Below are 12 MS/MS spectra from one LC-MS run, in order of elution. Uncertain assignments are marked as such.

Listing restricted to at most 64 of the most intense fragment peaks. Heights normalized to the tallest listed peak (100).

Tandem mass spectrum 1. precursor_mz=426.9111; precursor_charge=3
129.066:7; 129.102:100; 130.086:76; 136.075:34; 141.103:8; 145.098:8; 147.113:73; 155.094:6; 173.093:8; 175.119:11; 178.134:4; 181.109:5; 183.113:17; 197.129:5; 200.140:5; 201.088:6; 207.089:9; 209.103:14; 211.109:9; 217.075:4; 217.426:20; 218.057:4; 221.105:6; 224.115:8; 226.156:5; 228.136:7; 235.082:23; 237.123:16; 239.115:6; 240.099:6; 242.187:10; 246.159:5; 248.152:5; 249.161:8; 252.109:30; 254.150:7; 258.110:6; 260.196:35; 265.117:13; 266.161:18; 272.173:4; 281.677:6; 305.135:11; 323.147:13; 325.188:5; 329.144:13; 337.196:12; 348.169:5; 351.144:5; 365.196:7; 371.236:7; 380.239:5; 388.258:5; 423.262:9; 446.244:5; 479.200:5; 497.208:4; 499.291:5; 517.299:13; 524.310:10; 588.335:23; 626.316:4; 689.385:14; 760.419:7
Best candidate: HKPK[+27.9949]ATAEQLK
Estimated confidence: 0.90
Mods: formylation on K4; Molecular formula: C56H95N17O17; Theoretical neutral mass: 1277.7092 Da; Error: +1.8 ppm; Bond coverage: 8 of 10; Protein: Albumin (Alb, P07724); Order not shown by the fragments: H1-K2, P3-K4
Assigned peaks: 147.113 (y1+) | 260.196 (y2+) | 388.258 (y3+) | 517.299 (y4+) | 588.335 (y5+) | 689.385 (y6+) | 760.419 (y7+) | 266.161 (b2+) | 129.102 (y1-H2O+) | 130.086 (y1-NH3+) | 242.187 (y2-H2O+) | 499.291 (y4-H2O+) | 248.152 (b2-H2O+) | 337.196 (b6-H2O++) | 325.188 (internal PK[+27.9949]A) | 329.144 (internal AEQ) | 626.316 (internal PK[+27.9949]ATAE)

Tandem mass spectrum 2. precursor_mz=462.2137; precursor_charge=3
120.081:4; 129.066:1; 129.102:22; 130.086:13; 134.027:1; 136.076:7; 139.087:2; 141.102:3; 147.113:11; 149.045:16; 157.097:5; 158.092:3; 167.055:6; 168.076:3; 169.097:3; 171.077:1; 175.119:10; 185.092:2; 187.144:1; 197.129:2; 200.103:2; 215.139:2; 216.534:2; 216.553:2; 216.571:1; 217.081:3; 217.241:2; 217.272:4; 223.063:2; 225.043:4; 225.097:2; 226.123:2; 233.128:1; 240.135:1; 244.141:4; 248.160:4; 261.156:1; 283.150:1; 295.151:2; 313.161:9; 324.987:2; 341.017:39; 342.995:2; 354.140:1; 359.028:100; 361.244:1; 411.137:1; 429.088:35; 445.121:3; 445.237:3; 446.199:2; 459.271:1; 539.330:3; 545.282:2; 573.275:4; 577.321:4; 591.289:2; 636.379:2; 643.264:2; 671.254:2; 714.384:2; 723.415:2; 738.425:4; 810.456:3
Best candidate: RSS[+79.9663]PYHSELTK
Estimated confidence: 0.95
Mods: phosphorylation on S3; Molecular formula: C56H90N17O22P; Theoretical neutral mass: 1383.6184 Da; Error: +0.6 ppm; Bond coverage: 7 of 10; Protein: Protein SREK1IP1 (Srek1ip1, Q4V9W2); Order not shown by the fragments: R1-S2, P4-Y5, S7-E8
Assigned peaks: 147.113 (y1+) | 248.160 (y2+) | 361.244 (y3+) | 577.321 (y5+) | 714.384 (y6+) | 244.141 (b2+) | 411.137 (b3+) | 671.254 (b5+) | 129.102 (y1-H2O+) | 130.086 (y1-NH3+) | 313.161 (b3-H3PO4+) | 573.275 (b5-H3PO4+) | 643.264 (a5+) | 136.076 (Y immonium)

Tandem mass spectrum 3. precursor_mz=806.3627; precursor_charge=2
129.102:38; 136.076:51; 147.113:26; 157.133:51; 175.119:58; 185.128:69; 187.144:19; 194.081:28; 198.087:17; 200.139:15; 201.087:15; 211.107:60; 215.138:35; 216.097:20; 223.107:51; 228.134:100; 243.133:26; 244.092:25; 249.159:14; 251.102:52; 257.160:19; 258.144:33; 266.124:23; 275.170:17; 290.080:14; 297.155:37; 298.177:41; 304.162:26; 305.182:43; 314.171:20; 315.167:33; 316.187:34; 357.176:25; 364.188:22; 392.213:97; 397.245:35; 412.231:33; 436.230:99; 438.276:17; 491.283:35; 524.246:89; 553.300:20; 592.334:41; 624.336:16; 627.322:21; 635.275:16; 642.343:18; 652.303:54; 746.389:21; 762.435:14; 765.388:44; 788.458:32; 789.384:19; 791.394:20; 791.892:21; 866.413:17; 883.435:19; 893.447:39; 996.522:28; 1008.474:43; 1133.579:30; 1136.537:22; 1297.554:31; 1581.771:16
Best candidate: LAEC[+58.0055]QDQLQGYER at M+1
Estimated confidence: 0.90
Protein: Outer dense fiber protein 2 (Odf2, A3KGV1)
Assigned peaks: 175.119 (y1+) | 304.162 (y2+) | 524.246 (y4+) | 652.303 (y5+) | 765.388 (y6+) | 893.447 (y7+) | 1008.474 (y8+) | 1136.537 (y9+) | 1297.554 (y10+) | 185.128 (b2+) | 314.171 (b3+) | 635.275 (y5-NH3+) | 157.133 (a2+) | 357.176 (internal DQL) | 136.076 (Y immonium)

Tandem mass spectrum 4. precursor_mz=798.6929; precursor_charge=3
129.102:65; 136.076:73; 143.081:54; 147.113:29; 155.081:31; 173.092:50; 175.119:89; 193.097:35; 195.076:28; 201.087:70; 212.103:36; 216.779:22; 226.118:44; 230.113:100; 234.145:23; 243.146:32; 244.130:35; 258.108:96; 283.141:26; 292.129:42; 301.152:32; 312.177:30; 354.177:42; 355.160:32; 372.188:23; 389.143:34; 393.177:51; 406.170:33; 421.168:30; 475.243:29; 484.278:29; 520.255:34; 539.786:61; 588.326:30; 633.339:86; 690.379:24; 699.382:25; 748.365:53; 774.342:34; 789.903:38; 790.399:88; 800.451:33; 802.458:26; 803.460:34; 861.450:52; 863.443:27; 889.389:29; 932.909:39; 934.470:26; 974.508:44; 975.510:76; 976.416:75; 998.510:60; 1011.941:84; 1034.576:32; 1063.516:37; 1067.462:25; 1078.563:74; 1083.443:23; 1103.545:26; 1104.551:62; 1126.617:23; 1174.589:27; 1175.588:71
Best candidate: AATQASSTESC[+58.0055]DK[+58.0055]HLDLALC[+58.0055]R
Estimated confidence: 0.35
Assigned peaks: 175.119 (y1+) | 520.255 (y4+) | 633.339 (y5+) | 748.365 (y6+) | 861.450 (y7+) | 998.510 (y8+) | 774.342 (y12++) | 889.389 (y14++) | 932.909 (y15++) | 976.416 (y16++) | 1011.941 (y17++) | 143.081 (b2+) | 244.130 (b3+) | 372.188 (b4+) | 1067.462 (y18-NH3++) | 226.118 (b3-H2O+) | 354.177 (b4-H2O+) | 355.160 (b4-NH3+) | 283.141 (internal ATQ-H2O) | 301.152 (internal ATQ)

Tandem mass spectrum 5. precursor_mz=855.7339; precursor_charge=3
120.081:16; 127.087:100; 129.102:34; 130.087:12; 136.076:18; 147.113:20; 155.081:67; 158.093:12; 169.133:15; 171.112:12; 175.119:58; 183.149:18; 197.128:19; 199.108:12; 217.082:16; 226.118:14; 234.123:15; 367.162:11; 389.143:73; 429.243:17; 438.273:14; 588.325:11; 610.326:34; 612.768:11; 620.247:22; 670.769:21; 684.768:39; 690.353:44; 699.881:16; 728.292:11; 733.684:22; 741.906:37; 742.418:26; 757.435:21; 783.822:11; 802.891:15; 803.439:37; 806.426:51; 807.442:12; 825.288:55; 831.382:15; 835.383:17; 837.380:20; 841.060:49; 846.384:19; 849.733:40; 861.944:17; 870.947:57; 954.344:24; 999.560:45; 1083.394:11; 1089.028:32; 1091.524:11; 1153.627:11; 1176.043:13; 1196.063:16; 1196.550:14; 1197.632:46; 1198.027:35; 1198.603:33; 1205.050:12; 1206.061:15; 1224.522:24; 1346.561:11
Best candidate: GPPDFSSDEEREPTPVLGSGASVGR with a sodium ion in place of a proton (+21.982 Da); the site is not settled
Estimated confidence: 0.40
Assigned peaks: 175.119 (y1+) | 690.353 (y8+) | 803.439 (y9+) | 999.560 (y11+) | 741.906 (y15++) | 806.426 (y16++) | 870.947 (y17++) | 1089.028 (y21++) | 1206.061 (y23++) | 155.081 (b2+) | 389.143 (b4+) | 954.344 (b9+) | 1083.394 (b10+) | 620.247 (b11++) | 684.768 (b12++) | 783.822 (b14++) | 158.093 (y1-NH3+) | 861.944 (y17-H2O++) | 234.123 (b3-H2O+) | 127.087 (a2+) | 849.733 (parent-H2O+++) | 169.133 (internal PV-CO) | 171.112 (internal LG) | 197.128 (internal PV) | 199.108 (internal PT) | 120.081 (F immonium)

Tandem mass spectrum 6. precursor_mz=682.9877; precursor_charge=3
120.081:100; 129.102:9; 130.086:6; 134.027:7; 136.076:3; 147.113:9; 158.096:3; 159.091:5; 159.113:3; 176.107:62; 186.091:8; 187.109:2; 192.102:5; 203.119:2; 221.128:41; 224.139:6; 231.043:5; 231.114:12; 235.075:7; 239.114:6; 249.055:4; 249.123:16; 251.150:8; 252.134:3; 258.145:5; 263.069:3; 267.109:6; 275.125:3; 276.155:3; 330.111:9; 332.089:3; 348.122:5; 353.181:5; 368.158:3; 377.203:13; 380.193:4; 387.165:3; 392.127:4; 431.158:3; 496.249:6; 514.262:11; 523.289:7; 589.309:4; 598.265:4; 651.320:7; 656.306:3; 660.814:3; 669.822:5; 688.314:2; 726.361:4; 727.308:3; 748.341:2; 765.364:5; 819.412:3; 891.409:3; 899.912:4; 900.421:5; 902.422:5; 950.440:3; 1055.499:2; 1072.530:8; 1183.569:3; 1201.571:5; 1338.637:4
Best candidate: FTC[+58.0055]SVLHEGLHNHHTEK
Estimated confidence: 0.90
Assigned peaks: 147.113 (y1+) | 276.155 (y2+) | 377.203 (y3+) | 514.262 (y4+) | 651.320 (y5+) | 765.364 (y6+) | 902.422 (y7+) | 1072.530 (y9+) | 1201.571 (y10+) | 1338.637 (y11+) | 669.822 (y11++) | 726.361 (y12++) | 819.412 (y14++) | 899.912 (y15++) | 950.440 (y16++) | 249.123 (b2+) | 129.102 (y1-H2O+) | 130.086 (y1-NH3+) | 258.145 (y2-H2O+) | 496.249 (y4-H2O+) | 748.341 (y6-NH3+) | 1055.499 (y9-NH3+) | 1183.569 (y10-H2O+) | 660.814 (y11-H2O++) | 891.409 (y15-NH3++) | 231.114 (b2-H2O+) | 392.127 (b3-H2O+) | 221.128 (a2+) | 159.113 (internal SV-CO) | 187.109 (internal SV) | 231.043 (internal C[+58.0055]S-H2O) | 235.075 (internal TC[+58.0055]-CO) | 239.114 (internal HT) | 249.055 (internal C[+58.0055]S) | 251.150 (internal LH) | 263.069 (internal TC[+58.0055]) | 267.109 (internal HE) | 275.125 (internal HH) | 330.111 (internal C[+58.0055]SV-H2O) | 348.122 (internal C[+58.0055]SV) | 368.158 (internal HTE) | 380.193 (internal LHE) | 120.081 (F immonium) | 900.421 (y15++ iso1)

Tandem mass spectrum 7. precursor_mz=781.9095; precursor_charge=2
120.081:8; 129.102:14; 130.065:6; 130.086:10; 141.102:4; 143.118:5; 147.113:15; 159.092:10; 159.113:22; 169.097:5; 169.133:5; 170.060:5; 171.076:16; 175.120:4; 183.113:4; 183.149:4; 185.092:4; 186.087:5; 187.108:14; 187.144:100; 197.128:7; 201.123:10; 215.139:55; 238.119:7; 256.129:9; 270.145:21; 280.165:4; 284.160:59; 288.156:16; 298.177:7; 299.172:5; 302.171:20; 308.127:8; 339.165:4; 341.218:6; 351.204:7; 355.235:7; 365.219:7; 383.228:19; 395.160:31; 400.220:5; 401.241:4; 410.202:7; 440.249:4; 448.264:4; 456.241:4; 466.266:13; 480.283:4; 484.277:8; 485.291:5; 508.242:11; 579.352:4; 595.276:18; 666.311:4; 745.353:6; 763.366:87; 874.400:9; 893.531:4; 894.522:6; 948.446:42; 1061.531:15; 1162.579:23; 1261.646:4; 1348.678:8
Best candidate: TLSVTIGQPASISC[+58.0055]K
Estimated confidence: 0.90
Assigned peaks: 147.113 (y1+) | 308.127 (y2+) | 395.160 (y3+) | 508.242 (y4+) | 595.276 (y5+) | 666.311 (y6+) | 763.366 (y7+) | 948.446 (y9+) | 1061.531 (y10+) | 1162.579 (y11+) | 1261.646 (y12+) | 1348.678 (y13+) | 215.139 (b2+) | 302.171 (b3+) | 401.241 (b4+) | 129.102 (y1-H2O+) | 130.086 (y1-NH3+) | 745.353 (y7-H2O+) | 874.400 (y8-NH3+) | 197.128 (b2-H2O+) | 284.160 (b3-H2O+) | 383.228 (b4-H2O+) | 484.277 (b5-H2O+) | 187.144 (a2+) | 141.102 (internal PA-CO) | 159.113 (internal SV-CO) | 169.097 (internal PA) | 183.113 (internal LS-H2O) | 186.087 (internal GQ) | 187.108 (internal SV) | 201.123 (internal LS) | 238.119 (internal PAS-H2O) | 256.129 (internal PAS) | 270.145 (internal SVT-H2O) | 288.156 (internal SVT) | 299.172 (internal IGQ) | 400.220 (internal TIGQ)

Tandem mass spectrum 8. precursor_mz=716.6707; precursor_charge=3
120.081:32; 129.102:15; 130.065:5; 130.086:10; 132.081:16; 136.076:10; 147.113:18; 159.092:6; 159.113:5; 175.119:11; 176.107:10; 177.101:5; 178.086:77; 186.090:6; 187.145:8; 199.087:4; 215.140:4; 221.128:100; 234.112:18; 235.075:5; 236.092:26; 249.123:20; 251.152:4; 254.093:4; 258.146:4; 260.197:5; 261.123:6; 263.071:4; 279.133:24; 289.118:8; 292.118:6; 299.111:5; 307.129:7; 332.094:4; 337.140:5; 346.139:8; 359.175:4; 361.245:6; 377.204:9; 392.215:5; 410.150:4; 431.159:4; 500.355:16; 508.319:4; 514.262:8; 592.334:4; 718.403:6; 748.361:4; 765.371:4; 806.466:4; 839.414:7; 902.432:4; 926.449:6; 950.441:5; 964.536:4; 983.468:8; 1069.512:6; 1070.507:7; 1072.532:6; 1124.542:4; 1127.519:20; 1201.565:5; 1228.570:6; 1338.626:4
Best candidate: TFTC[+58.0055]SVLHEGLHNHHTEK
Estimated confidence: 0.90
Assigned peaks: 147.113 (y1+) | 377.204 (y3+) | 514.262 (y4+) | 765.371 (y6+) | 902.432 (y7+) | 1072.532 (y9+) | 1201.565 (y10+) | 1338.626 (y11+) | 950.441 (y16++) | 249.123 (b2+) | 129.102 (y1-H2O+) | 130.086 (y1-NH3+) | 258.146 (y2-H2O+) | 1228.570 (b11-H2O+) | 221.128 (a2+) | 120.081 (F immonium)

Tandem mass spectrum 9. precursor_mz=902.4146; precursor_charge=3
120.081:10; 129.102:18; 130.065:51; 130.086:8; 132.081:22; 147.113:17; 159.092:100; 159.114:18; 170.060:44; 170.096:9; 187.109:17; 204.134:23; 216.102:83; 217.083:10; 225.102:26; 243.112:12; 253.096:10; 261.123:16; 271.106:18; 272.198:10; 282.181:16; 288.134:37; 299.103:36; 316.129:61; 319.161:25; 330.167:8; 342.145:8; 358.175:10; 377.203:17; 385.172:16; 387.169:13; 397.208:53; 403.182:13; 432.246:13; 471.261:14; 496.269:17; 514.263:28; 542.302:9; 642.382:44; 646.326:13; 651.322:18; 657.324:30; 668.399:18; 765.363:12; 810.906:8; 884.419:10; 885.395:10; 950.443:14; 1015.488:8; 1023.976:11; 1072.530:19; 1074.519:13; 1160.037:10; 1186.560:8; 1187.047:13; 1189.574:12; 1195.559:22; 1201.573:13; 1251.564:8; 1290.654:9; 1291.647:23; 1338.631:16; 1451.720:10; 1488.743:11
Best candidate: WEAGNTFTC[+58.0055]SVLHEGLHNHHTEK
Estimated confidence: 0.90
Assigned peaks: 147.113 (y1+) | 377.203 (y3+) | 514.263 (y4+) | 651.322 (y5+) | 765.363 (y6+) | 1072.530 (y9+) | 1201.573 (y10+) | 1338.631 (y11+) | 1451.720 (y12+) | 950.443 (y16++) | 1023.976 (y17++) | 1160.037 (y20++) | 1195.559 (y21++) | 316.129 (b2+) | 387.169 (b3+) | 129.102 (y1-H2O+) | 130.086 (y1-NH3+) | 884.419 (y7-H2O+) | 885.395 (y7-NH3+) | 810.906 (y14-NH3++) | 1186.560 (y21-H2O++) | 1187.047 (y21-NH3++) | 1251.564 (y22-NH3++) | 288.134 (a2+) | 243.112 (internal AGN) | 120.081 (F immonium) | 159.092 (W immonium)

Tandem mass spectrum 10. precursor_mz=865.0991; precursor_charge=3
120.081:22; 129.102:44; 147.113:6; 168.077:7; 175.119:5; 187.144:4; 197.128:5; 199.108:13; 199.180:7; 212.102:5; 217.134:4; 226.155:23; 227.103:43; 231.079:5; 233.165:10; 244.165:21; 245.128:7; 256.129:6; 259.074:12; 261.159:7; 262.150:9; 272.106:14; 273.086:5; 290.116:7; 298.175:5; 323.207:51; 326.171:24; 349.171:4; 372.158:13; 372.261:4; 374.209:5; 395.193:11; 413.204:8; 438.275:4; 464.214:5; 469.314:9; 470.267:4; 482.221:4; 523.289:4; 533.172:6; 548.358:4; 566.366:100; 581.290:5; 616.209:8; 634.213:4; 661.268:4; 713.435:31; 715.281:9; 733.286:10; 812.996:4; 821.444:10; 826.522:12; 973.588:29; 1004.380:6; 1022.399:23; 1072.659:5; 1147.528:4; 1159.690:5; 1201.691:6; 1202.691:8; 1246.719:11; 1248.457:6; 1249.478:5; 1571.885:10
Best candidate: C[+58.0055]KPC[+58.0055]IC[+58.0055]TVPEVSSVFIFPPKPK
Estimated confidence: 0.90
Assigned peaks: 147.113 (y1+) | 244.165 (y2+) | 372.261 (y3+) | 469.314 (y4+) | 566.366 (y5+) | 713.435 (y6+) | 826.522 (y7+) | 973.588 (y8+) | 1072.659 (y9+) | 1159.690 (y10+) | 1246.719 (y11+) | 1571.885 (y14+) | 290.116 (b2+) | 661.268 (b5+) | 1022.399 (b8+) | 129.102 (y1-H2O+) | 226.155 (y2-H2O+) | 272.106 (b2-H2O+) | 1004.380 (b8-H2O+) | 197.128 (internal VP) | 199.108 (internal PE-CO) | 217.134 (internal FP-CO) | 227.103 (internal PE) | 231.079 (internal PC[+58.0055]-CO) | 233.165 (internal FI-CO) | 245.128 (internal FP) | 259.074 (internal PC[+58.0055]) | 261.159 (internal FI) | 298.175 (internal TVP) | 323.207 (internal PPK) | 326.171 (internal VPE) | 372.158 (internal PC[+58.0055]I) | 413.204 (internal PEVS) | 533.172 (internal PC[+58.0055]IC[+58.0055]) | 733.286 (internal PC[+58.0055]IC[+58.0055]TV) | 120.081 (F immonium)

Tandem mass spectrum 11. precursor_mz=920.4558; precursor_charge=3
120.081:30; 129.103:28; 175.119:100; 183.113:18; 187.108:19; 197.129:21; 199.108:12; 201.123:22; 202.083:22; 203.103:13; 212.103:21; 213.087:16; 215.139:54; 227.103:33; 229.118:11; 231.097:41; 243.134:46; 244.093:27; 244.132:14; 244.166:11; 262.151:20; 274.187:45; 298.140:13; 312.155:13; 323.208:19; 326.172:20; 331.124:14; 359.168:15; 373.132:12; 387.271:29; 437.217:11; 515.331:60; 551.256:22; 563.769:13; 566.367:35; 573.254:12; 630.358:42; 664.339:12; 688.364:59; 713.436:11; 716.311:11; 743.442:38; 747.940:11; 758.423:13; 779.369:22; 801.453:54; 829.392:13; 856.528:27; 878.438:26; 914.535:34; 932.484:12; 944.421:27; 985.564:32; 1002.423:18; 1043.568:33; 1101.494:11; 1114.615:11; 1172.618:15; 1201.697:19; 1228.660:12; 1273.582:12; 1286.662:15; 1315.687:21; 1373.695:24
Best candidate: none found

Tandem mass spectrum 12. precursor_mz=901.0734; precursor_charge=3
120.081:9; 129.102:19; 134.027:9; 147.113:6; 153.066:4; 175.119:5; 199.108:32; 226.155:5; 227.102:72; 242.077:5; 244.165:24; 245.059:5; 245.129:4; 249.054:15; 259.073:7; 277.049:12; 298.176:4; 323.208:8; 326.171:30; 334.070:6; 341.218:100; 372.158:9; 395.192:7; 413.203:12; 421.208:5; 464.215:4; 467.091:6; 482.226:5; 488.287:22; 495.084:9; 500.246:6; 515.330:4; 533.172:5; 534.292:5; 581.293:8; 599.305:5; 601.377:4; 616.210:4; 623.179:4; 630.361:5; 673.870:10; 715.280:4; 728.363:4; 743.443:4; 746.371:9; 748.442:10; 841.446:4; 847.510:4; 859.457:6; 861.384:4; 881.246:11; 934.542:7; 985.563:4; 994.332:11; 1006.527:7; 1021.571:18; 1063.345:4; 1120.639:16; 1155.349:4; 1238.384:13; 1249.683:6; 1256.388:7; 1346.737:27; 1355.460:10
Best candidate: DC[+58.0055]GC[+58.0055]KPC[+58.0055]IC[+58.0055]TVPEVSSVFIFPPK
Estimated confidence: 0.90
Assigned peaks: 147.113 (y1+) | 244.165 (y2+) | 341.218 (y3+) | 488.287 (y4+) | 601.377 (y5+) | 748.442 (y6+) | 847.510 (y7+) | 934.542 (y8+) | 1021.571 (y9+) | 1120.639 (y10+) | 1249.683 (y11+) | 1346.737 (y12+) | 673.870 (y12++) | 277.049 (b2+) | 334.070 (b3+) | 495.084 (b4+) | 623.179 (b5+) | 881.246 (b7+) | 994.332 (b8+) | 1155.349 (b9+) | 1256.388 (b10+) | 1355.460 (b11+) | 129.102 (y1-H2O+) | 226.155 (y2-H2O+) | 323.208 (y3-H2O+) | 1238.384 (b10-H2O+) | 249.054 (a2+) | 467.091 (a4+) | 199.108 (internal PE-CO) | 227.102 (internal PE) | 245.129 (internal FP) | 259.073 (internal PC[+58.0055]) | 298.176 (internal TVP) | 326.171 (internal VPE) | 372.158 (internal PC[+58.0055]I) | 413.203 (internal PEVS) | 421.208 (internal SSVF) | 533.172 (internal PC[+58.0055]IC[+58.0055]) | 599.305 (internal PEVSSV) | 120.081 (F immonium)

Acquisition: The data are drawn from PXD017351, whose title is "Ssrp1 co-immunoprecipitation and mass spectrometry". Biological source: Mus musculus. Anti-HA magnetic bead immunoprecipitation from cell lysates, SDS elution, SDS-PAGE, digestion and labelling; EASY-nLC 1200 coupled to Q Exactive HF-X; searched with Proteome Discoverer 2.2. Recorded for this sample: strain: E14 embryonic stem cells; material: cells; treatment: bait: 3HA-Ssrp1; extract: anti-HA immunoprecipitation. Cleaved with trypsin. Precursors were fragmented using HCD.